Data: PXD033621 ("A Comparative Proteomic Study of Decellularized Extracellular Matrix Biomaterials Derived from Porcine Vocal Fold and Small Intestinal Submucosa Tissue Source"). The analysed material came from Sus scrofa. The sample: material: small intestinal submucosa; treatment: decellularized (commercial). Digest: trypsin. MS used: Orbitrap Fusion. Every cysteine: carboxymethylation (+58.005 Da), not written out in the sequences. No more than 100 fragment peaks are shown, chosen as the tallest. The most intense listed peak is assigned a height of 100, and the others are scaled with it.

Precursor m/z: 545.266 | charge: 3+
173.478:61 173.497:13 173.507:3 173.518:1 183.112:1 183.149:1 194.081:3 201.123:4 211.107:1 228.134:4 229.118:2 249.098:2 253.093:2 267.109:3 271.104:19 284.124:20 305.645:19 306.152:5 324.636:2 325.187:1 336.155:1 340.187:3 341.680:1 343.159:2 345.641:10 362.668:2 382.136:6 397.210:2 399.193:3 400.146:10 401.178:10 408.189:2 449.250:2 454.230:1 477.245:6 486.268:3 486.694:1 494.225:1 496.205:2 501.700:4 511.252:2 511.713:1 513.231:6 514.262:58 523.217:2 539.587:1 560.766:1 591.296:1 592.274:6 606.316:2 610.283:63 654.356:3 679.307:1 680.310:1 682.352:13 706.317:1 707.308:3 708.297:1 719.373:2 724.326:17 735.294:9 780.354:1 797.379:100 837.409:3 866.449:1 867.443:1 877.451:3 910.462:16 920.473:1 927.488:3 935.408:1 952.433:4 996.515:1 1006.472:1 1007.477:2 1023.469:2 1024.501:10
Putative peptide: RDELPADLNPLEHD, confident
Modified residues: none
Chemical formula: C69H108N20O26
Monoisotopic mass: 1632.7744 Da
Cleavages seen: 10 of 13
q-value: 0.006
Residues whose order the peaks leave open: R1-E3, H13-D14
Labelled peaks: internal-DL-CO = 201.123; internal-LN = 228.134; internal-DL = 229.118; internal-EH-H2O = 249.098; y2-H2O = 253.093; internal-EH = 267.109; y2 = 271.104; internal-PAD = 284.124; y5++ = 305.645; internal-LNP = 325.187; internal-ELP = 340.187; b6++ = 341.680; internal-DLN = 343.159; y6++ = 362.668; y3-H2O = 382.136; internal-LPAD = 397.210; b7++ = 399.193; y3 = 400.146; b3 = 401.178; internal-NPLE = 454.230; internal-PLEH = 477.245; a4 = 486.268; internal-PADLN = 511.252; y4 = 513.231; b4 = 514.262; p-NH3+++ = 539.587; y10++ = 560.766; y5-H2O = 592.274; y5 = 610.283; a6 = 654.356; b6 = 682.352; y6-H2O = 706.317; y6 = 724.326; b7-NH3 = 780.354; b7 = 797.379; y7 = 837.409; b8 = 910.462; y8-NH3 = 935.408; y8 = 952.433; a9 = 996.515; b9-NH3 = 1007.477; y9 = 1023.469; b9 = 1024.501